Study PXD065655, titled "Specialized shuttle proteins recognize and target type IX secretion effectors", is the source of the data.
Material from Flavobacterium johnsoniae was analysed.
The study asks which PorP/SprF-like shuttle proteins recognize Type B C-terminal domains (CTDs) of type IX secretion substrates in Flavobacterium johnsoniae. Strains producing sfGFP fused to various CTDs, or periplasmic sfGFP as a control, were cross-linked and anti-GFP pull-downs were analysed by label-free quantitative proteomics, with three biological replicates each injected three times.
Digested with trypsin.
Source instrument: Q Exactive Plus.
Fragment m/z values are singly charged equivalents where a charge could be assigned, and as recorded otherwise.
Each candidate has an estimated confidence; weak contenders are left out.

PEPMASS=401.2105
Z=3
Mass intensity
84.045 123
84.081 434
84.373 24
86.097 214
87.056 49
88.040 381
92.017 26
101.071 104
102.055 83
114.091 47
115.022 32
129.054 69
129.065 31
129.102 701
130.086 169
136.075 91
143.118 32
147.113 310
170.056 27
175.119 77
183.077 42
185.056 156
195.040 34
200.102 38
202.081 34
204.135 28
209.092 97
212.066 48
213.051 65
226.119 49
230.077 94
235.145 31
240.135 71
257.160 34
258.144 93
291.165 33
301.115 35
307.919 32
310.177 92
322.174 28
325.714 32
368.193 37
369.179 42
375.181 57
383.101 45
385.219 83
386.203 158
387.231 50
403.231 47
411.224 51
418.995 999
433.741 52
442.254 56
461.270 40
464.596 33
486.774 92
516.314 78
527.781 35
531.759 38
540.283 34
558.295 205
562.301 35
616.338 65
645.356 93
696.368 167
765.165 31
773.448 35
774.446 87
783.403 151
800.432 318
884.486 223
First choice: DNAQKELQQK (prob. 0.99)
Modified residues: none | Elemental formula: C49H84N16O19 | Matched intensity: 51% | Backbone bonds with an ion: 7 of 9 | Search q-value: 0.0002
Identified fragments:
m/z 84.05: immonium E-H2O
m/z 84.08: immonium K-NH3
m/z 86.10: immonium L/I
m/z 87.06: immonium N
m/z 88.04: a1
m/z 101.07: immonium Q
m/z 102.06: immonium E
m/z 129.10: y1-H2O
m/z 130.09: y1-NH3
m/z 147.11: y1
m/z 202.08: a2
m/z 212.07: b2-H2O
m/z 213.05: b2-NH3
m/z 230.08: b2
m/z 257.16: y2-H2O
m/z 258.14: y2-NH3
m/z 301.12: b3
m/z 385.22: y3-H2O
m/z 386.20: y3-NH3
m/z 387.23: y6++
m/z 403.23: y3
m/z 442.25: y7-H2O++
m/z 486.77: y8++
m/z 516.31: y4
m/z 645.36: y5
m/z 773.45: y6
m/z 884.49: y7-NH3